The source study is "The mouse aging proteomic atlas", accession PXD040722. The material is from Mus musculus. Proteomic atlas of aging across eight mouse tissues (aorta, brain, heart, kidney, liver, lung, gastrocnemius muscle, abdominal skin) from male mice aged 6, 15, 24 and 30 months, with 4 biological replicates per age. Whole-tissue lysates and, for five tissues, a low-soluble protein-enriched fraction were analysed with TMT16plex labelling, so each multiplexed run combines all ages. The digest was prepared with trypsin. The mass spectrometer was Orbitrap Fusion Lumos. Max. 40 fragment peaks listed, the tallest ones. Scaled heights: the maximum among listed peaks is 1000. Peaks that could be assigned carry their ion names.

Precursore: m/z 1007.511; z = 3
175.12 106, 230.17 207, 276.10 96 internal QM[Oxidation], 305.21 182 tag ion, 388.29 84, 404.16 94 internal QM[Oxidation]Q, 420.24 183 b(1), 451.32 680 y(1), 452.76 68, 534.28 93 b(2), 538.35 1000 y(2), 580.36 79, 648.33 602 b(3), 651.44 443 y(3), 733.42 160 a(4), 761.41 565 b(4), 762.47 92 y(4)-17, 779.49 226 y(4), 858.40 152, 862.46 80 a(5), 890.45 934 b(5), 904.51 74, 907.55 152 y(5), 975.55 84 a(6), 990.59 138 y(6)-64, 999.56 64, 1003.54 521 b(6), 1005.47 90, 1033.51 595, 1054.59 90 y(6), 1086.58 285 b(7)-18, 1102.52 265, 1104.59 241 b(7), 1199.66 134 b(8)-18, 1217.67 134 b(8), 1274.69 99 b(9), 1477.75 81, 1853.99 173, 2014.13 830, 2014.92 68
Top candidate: [TMTpro]-DNNIEITLGSDM[Oxidation]TNQM[Oxidation]QQLSK[TMTpro], probability 99%
Calculated mass: 3019.5087 Da
Intensity explained: 71%
Bonds covered: 15 of 20
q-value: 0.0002
Precursor neutral mass: 3019.511 Da
Order taken from the database: S10-Q15